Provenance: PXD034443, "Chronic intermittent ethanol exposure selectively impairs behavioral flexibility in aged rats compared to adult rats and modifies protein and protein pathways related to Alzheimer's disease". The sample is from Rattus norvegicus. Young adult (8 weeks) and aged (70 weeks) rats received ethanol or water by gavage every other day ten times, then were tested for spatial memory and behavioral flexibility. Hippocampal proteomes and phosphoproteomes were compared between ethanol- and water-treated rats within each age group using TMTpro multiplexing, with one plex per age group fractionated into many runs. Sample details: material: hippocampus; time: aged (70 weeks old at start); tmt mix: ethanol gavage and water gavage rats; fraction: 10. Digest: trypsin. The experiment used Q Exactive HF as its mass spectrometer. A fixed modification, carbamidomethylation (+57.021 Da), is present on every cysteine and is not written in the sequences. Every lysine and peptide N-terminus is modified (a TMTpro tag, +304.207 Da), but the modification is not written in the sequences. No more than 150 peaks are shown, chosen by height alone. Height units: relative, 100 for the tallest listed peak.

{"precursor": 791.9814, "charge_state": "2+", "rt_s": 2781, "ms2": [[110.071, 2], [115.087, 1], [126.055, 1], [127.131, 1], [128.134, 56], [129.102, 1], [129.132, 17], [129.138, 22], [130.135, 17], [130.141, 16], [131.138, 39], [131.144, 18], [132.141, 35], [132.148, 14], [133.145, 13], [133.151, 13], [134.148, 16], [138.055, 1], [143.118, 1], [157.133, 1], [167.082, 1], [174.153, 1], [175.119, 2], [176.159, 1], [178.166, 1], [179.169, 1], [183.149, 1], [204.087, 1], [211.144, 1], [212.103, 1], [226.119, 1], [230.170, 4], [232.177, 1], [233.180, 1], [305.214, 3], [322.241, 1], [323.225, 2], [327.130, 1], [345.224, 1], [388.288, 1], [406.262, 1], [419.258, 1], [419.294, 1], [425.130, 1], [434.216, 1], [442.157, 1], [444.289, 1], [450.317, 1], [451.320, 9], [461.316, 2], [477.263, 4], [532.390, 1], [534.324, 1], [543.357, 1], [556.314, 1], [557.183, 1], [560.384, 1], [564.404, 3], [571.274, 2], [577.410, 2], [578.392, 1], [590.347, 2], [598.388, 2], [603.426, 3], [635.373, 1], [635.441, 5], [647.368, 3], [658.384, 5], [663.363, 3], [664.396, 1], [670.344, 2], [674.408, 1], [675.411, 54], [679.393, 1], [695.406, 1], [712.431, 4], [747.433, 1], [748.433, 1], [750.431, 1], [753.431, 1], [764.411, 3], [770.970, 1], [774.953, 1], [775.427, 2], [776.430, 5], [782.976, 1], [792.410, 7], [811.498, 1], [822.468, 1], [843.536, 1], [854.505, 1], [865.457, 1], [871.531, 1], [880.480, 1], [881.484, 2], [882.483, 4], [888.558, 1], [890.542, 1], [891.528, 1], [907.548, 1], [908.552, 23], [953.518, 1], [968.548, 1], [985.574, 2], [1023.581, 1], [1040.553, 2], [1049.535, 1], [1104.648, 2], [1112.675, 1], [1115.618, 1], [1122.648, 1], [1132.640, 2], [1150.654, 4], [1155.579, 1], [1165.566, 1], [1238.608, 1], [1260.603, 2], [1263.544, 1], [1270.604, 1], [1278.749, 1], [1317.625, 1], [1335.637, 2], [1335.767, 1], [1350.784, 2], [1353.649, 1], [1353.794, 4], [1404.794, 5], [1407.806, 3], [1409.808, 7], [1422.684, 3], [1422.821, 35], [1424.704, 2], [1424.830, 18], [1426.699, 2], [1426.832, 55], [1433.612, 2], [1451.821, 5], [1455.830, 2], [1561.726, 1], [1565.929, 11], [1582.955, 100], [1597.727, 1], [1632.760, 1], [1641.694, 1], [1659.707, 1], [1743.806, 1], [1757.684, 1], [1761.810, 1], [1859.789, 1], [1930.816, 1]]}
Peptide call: RVDPVNFK
Posterior probability: 95%
Formula: C60[13C]14H121N15[15N]4O18; Monoisotopic mass: 1581.9488 Da; Explained intensity: 64%; Bond coverage: 7 of 7; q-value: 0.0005; Cleavage: one end was not made by the enzyme
Marked peaks: 451.320 -> y1, 598.388 -> y2, 712.431 -> y3, 811.498 -> y4, 908.552 -> y5, 1023.581 -> y6, 1122.648 -> y7, 461.316 -> b1, 560.384 -> b2, 675.411 -> b3, 871.531 -> b5, 985.574 -> b6, 1132.640 -> b7, 695.406 -> y3-NH3, 891.528 -> y5-NH3, 543.357 -> b2-NH3, 658.384 -> b3-NH3, 854.505 -> b5-NH3, 968.548 -> b6-NH3, 1115.618 -> b7-NH3, 532.390 -> a2, 843.536 -> a5, 1104.648 -> a7, 782.976 -> precursor-H2O++, 1582.955 -> precursor, 305.214 -> cleaved tag, 127.131 -> reporter ion, 128.134 -> reporter ion, 129.132 -> reporter ion, 129.138 -> reporter ion, 130.135 -> reporter ion, 130.141 -> reporter ion, 131.138 -> reporter ion, 131.144 -> reporter ion, 132.141 -> reporter ion, 132.148 -> reporter ion, 133.145 -> reporter ion, 133.151 -> reporter ion, 134.148 -> reporter ion